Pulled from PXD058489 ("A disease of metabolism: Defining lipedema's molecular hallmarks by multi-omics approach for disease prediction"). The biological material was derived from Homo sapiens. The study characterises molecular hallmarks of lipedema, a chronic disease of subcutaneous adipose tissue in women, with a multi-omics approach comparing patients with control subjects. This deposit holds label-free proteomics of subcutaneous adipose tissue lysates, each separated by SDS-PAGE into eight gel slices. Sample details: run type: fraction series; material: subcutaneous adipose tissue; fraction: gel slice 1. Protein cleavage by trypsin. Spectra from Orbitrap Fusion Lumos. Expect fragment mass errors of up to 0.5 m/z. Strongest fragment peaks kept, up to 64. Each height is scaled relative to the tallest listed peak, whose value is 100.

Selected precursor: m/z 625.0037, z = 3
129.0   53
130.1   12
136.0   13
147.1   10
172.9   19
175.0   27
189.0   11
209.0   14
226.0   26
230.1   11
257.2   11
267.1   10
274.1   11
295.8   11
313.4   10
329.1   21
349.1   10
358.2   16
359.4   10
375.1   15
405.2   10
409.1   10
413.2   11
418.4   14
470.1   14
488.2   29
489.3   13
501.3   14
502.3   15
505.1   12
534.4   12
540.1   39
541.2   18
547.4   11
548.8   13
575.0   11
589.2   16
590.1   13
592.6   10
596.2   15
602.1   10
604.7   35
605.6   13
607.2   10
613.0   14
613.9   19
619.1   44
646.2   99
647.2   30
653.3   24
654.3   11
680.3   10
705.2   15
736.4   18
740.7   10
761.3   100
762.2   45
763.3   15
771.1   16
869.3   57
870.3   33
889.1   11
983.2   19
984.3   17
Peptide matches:
#1 TARPNITDNKDGTITVR as its M+1 isotope, fairly high, 90%
#2 QMKLLQQQNDITGLSR, very low, 5%
More than one sequence is compatible with the scan.
Mods: none
Molecular formula: C77H134N26O28
Calculated monoisotopic mass: 1870.9861 Da
Intensity explained: 53%
Precursor neutral mass: 1871.989 Da (M+1 peak)
Stretches of unproven order: T1-A2, P4-N5, T7-D8, N9-K10
Peaks accounted for under the best match: b2 (172.9) | y1 (175.0) | y2 (274.1) | b3 (329.1) | y3 (375.1) | b4-NH3 (409.1) | y4 (488.2) | y4 13C (489.3) | y9(2+) (502.3) | b5 (540.1) | b5 13C (541.2) | y5 (589.2) | b11-H2O(2+) (604.7) | b11(2+) (613.9) | y6 (646.2) | y6 13C (647.2) | b6 (653.3) | b6 13C (654.3) | y7 (761.3) | y7 13C (762.2) | b8 (869.3) | b8 13C (870.3)